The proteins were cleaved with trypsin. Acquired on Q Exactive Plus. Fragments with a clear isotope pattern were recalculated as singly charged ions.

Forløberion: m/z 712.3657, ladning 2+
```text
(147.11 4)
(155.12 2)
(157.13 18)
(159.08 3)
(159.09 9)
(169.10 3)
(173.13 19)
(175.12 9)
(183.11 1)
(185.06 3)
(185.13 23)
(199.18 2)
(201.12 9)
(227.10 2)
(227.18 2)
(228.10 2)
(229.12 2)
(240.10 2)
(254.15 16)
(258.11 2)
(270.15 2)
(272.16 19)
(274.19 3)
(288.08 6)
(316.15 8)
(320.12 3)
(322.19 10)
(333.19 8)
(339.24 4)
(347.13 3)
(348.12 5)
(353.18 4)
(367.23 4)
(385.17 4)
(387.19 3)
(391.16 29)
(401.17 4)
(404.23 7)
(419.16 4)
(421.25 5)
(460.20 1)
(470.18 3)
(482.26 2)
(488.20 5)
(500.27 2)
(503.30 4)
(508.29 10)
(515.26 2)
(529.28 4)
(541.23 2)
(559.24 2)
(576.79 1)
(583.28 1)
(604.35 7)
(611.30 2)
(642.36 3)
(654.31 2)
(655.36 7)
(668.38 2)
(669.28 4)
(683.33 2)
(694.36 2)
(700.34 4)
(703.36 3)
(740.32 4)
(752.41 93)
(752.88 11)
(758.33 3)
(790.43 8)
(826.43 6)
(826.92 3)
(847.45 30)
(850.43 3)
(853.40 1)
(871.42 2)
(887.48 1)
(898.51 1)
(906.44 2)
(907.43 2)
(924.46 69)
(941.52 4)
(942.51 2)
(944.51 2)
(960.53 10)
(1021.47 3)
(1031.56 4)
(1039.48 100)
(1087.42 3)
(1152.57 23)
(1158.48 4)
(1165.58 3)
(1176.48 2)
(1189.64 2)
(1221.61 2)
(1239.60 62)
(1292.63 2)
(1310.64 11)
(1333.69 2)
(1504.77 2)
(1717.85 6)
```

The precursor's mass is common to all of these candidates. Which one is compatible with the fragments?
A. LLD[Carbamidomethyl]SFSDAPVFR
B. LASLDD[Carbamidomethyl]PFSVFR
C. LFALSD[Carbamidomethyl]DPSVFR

Answer: B
Looking at matched b and y ions, we get 5 for A, 15 for B and 5 for C.

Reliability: 0.90
What each peak is:
157.13 a2
159.08 AS internal
173.13 SL-CO internal
175.12 y1
183.11 SL-H2O internal
185.13 b2
201.12 SL internal
229.12 LD internal
254.15 b3-H2O
272.16 b3
288.08 DD[Carbamidomethyl] internal
316.15 SLD internal
322.19 y2
367.23 b4-H2O
387.19 ASLD internal
401.17 LDD[Carbamidomethyl] internal
404.23 y3-NH3
421.25 y3
482.26 b5-H2O
488.20 SLDD[Carbamidomethyl] internal
500.27 b5
508.29 y4
576.79 y9^2
611.30 y10-H2O^2
654.31 b6-H2O
655.36 y5
703.36 p-H2O^2
752.41 y6
906.44 y7-H2O
907.43 y7-NH3
924.46 y7
1021.47 y8-H2O
1039.48 y8
1152.57 y9
1239.60 y10
1292.63 y11-H2O
1310.64 y11